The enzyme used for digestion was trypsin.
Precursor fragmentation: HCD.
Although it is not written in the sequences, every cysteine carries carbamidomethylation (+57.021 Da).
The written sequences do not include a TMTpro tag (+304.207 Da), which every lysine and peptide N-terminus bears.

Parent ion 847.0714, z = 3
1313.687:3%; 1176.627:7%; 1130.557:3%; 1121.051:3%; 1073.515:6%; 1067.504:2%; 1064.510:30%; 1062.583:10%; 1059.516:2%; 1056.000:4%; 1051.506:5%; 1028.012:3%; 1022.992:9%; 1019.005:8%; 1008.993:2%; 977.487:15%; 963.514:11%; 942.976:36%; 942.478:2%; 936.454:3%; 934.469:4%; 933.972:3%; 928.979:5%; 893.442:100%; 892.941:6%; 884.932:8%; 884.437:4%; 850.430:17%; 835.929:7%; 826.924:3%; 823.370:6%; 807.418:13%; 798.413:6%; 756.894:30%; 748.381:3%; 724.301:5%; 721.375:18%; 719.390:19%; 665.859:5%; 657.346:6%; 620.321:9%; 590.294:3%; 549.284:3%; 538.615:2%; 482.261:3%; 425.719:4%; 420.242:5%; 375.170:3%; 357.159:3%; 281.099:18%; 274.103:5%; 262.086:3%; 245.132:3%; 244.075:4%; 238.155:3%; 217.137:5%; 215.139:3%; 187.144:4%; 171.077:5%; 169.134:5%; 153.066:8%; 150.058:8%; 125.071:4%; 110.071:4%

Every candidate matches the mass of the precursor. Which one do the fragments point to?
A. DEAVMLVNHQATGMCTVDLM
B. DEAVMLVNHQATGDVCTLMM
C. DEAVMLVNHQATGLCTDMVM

It's B: DEAVMLVNHQATGDVCTLMM. b and y ions with a match: 15 for A, 20 for B and 16 for C.

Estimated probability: 0.99
Fragment annotation: 110.071 is immonium H | 150.058 is y1 | 187.144 is int. TL-CO | 215.139 is int. TL | 217.137 is int. ML-CO | 244.075 is int. CT-H2O | 245.132 is int. ML | 262.086 is int. CT | 274.103 is int. TGD | 281.099 is y2 | 357.159 is int. CTL-H2O | 375.170 is int. CTL | 420.242 is b1 | 549.284 is b2 | 620.321 is b3 | 657.346 is b9 2+ | 719.390 is b4 | 721.375 is b10 2+ | 748.381 is b11-NH3 2+ | 756.894 is b11 2+ | 798.413 is b12-H2O 2+ | 807.418 is b12 2+ | 826.924 is b13-H2O 2+ | 835.929 is b13 2+ | 850.430 is b5 | 884.437 is b14-H2O 2+ | 884.932 is b14-NH3 2+ | 893.442 is b14 2+ | 933.972 is b15-H2O 2+ | 934.469 is b15-NH3 2+ | 942.976 is b15 2+ | 963.514 is b6 | 1022.992 is b16 2+ | 1062.583 is b7 | 1064.510 is b17-H2O 2+ | 1073.515 is b17 2+ | 1121.051 is b18-H2O 2+ | 1176.627 is b8 | 1313.687 is b9